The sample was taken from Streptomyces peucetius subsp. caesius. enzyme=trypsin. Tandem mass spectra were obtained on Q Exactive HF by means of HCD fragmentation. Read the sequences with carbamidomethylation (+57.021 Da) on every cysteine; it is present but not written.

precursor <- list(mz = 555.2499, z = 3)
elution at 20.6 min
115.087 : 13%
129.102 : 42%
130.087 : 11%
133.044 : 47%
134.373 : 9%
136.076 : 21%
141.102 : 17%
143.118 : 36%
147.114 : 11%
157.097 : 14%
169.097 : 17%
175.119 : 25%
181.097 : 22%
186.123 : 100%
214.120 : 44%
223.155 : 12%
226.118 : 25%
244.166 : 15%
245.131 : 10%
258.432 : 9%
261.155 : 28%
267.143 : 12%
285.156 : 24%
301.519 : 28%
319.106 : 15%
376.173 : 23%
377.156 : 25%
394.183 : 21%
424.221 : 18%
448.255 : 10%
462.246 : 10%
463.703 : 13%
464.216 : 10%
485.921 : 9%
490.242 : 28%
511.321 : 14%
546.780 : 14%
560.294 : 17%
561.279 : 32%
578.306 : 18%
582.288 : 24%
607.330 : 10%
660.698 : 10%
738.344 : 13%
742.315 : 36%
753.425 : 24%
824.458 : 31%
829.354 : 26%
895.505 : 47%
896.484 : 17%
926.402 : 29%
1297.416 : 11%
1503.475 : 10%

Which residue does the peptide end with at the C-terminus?
K = lysine.

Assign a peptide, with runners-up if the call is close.
QQHIACPSCGTYNK (high, 99%)

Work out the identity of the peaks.
| m/z | ion |
|---|---|
| 129.10 | y1-H2O |
| 130.09 | y1-NH3 |
| 133.04 | imm C(cam) |
| 136.08 | imm Y |
| 147.11 | y1 |
| 245.13 | b4-H2O++ |
| 261.16 | y2 |
| 319.11 | int CGT |
| 376.17 | b3-H2O |
| 377.16 | b3-NH3 |
| 394.18 | b3 |
| 424.22 | y3 |
| 463.70 | y8++ |
| 490.24 | b4-NH3 |
| 560.29 | b5-H2O |
| 561.28 | b5-NH3 |
| 578.31 | b5 |
| 582.29 | y5 |
| 738.34 | b6 |
| 742.32 | y6 |
| 829.35 | y7 |
| 926.40 | y8 |

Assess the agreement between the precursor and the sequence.
+2.2 ppm, based on a calculated m/z of 555.2487.